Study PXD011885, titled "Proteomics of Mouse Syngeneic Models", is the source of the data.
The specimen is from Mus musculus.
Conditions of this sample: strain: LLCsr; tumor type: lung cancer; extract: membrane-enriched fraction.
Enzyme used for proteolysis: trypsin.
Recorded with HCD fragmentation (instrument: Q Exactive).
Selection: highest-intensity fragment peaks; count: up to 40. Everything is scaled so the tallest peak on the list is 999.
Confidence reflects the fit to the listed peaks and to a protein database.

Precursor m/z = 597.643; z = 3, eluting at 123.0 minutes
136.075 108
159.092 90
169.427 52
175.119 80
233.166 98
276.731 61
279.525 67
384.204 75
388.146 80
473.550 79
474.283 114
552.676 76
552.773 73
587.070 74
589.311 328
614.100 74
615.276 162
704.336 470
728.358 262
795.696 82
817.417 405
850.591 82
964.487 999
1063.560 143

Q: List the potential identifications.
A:
- VQSDGQIVFIDDWIR - 99%

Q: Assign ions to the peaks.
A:
m/z 159.092: imm. W
m/z 175.119: y1
m/z 388.146: internal QSDG
m/z 474.283: y3
m/z 589.311: y4
m/z 615.276: b6
m/z 704.336: y5
m/z 728.358: b7
m/z 817.417: y6
m/z 964.487: y7
m/z 1063.560: y8

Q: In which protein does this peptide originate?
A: ATP-dependent RNA helicase A (Dhx9, O70133), residues 1077 to 1091.